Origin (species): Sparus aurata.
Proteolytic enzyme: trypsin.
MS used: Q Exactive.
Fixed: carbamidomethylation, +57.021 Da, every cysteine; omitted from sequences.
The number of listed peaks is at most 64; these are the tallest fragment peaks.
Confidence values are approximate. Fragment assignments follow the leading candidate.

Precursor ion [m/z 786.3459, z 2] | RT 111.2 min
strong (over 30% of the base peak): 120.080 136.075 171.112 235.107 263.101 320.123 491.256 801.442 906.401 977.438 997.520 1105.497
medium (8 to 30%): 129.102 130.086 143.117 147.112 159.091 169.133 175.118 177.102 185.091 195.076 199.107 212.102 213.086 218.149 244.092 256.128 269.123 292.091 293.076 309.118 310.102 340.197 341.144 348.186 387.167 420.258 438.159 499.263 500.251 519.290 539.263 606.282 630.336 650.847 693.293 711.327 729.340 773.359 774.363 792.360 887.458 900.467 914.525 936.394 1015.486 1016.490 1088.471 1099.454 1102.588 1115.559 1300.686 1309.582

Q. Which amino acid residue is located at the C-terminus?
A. Arginine (R)

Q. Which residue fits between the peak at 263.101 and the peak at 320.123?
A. Taking the difference yields 57.022, in agreement with glycine (G), residue mass 57.021.

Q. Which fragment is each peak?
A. {"immonium F": 120.08, "y_9+": 977.44, "a_2+": 235.11, "b_3+": 320.12, "y_8+": 906.40, "y_5+": 491.26, "y_10+": 1105.50, "b_2+": 263.10, "y_7+": 792.36, "y_1+": 175.12, "y_6+": 606.28, "y_10-NH3+": 1088.47, "immonium W": 159.09, "y_12+": 1309.58}

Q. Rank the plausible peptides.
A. DFGFQANWDSTGAR
Probability: 0.99
Probable co-eluting peptide: GLTPTGMLPSGVLSGGK (2+, m/z 786.43): y_1+ 147.11, b_2+ 171.11, y_4+ 348.19, y_9+ 801.44, y_10+ 914.53, y_12+ 1102.59, y_14+ 1300.69